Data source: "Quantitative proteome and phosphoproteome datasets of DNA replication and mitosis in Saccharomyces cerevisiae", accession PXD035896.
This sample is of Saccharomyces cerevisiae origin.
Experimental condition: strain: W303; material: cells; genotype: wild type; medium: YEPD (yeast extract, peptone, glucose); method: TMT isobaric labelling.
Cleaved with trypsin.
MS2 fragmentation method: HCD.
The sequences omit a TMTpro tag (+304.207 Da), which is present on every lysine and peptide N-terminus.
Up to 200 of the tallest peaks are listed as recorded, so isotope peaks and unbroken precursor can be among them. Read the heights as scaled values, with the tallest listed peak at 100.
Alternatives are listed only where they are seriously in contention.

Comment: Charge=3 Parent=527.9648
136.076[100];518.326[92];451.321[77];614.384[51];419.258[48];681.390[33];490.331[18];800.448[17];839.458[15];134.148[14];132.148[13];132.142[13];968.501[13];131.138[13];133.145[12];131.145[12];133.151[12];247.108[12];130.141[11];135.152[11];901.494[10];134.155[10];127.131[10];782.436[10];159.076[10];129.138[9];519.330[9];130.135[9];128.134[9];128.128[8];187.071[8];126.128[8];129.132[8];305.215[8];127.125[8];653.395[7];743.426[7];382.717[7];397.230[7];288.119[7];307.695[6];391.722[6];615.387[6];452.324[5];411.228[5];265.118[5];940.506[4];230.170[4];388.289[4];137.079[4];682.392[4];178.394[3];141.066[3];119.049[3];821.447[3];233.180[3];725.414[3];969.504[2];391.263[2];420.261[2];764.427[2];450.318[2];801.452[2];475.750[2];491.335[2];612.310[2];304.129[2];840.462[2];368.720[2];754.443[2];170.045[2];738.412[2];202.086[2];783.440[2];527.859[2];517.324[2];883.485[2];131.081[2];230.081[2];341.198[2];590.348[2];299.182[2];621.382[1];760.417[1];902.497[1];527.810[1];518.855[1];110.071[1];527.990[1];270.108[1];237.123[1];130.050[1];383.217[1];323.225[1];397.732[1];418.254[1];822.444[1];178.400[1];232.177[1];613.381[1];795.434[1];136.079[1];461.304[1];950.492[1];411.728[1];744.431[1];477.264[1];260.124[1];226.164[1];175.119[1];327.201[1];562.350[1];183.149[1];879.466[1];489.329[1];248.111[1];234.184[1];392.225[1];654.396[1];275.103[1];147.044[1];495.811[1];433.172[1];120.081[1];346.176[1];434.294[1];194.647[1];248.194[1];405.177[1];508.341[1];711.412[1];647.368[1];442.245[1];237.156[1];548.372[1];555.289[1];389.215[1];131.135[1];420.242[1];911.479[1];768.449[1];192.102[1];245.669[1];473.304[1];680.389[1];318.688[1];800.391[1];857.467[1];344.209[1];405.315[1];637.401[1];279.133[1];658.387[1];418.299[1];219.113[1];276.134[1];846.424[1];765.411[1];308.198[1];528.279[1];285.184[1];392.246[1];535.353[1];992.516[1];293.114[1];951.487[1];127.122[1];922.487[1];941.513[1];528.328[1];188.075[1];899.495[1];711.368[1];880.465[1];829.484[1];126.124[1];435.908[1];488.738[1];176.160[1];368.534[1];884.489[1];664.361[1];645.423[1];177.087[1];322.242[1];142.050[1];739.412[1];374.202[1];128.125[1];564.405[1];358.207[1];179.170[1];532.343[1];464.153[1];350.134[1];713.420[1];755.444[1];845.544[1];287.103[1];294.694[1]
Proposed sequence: NVYTGEYK
ID confidence: 99%
Modified residues: only the fixed ones; Calculated mass: 1580.8696 Da; Error: +1.9 ppm; From protein: Aconitate hydratase, mitochondrial (ACO1, P19414); Observed mass: 1580.873 Da; Order not fixed by the main ion series: none
Annotated peaks: y(1) at 451.321; y(1)++ at 226.164; y(2) at 614.384; y(2)++ at 307.695; y(3) at 743.426; y(4) at 800.448; y(5) at 901.494; b(1) at 419.258; b(2) at 518.326; b(3) at 681.390; b(4) at 782.436; b(5) at 839.458; b(6) at 968.501; y(1)-NH3 at 434.294; y(2)-NH3++ at 299.182; y(3)-H2O at 725.414; y(4)-H2O++ at 391.722; y(5)-H2O at 883.485; y(5)-H2O++ at 442.245; b(3)-NH3 at 664.361; b(4)-H2O at 764.427; b(4)-NH3 at 765.411; b(5)-H2O at 821.447; b(6)-H2O at 950.492; a(1) at 391.263; a(2) at 490.331; a(3) at 653.395; a(4) at 754.443; a(6) at 940.506; internal-TG-CO at 131.081; internal-TG-H2O at 141.066; internal-TG at 159.076; internal-GE at 187.071; internal-YT-CO at 237.123; internal-YT-H2O at 247.108; internal-YT at 265.118; internal-TGE-H2O at 270.108; internal-EY-H2O at 275.103; internal-TGE at 288.119; internal-EY at 293.114; internal-GEY at 350.134; imm Y at 136.076; tag ion at 305.215; reporter at 126.124; reporter at 126.128; reporter at 127.122; reporter at 127.125; reporter at 127.131; reporter at 128.125; reporter at 128.128; reporter at 128.134; reporter at 129.132; reporter at 129.138; reporter at 130.135; reporter at 130.141; reporter at 131.135; reporter at 131.138; reporter at 131.145; reporter at 132.142; reporter at 132.148; reporter at 133.145; reporter at 133.151; reporter at 134.148; reporter at 134.155; reporter at 135.152; imm Y iso1 at 137.079; internal-GE iso1 at 188.075; internal-YT-H2O iso1 at 248.111; y(2)++ iso1 at 308.198; y(4)-H2O++ iso1 at 392.225; b(1) iso1 at 420.261; y(1) iso1 at 452.324; a(2) iso1 at 491.335; b(2) iso1 at 519.330; y(2) iso1 at 615.387; a(3) iso1 at 654.396; b(3) iso1 at 682.392; y(3) iso1 at 744.431; a(4) iso1 at 755.444; b(4) iso1 at 783.440; y(4) iso1 at 801.452; b(5)-H2O iso1 at 822.444; b(5) iso1 at 840.462; y(5)-H2O iso1 at 884.489; y(5) iso1 at 902.497; a(6) iso1 at 941.513; b(6)-H2O iso1 at 951.487; b(6) iso1 at 969.504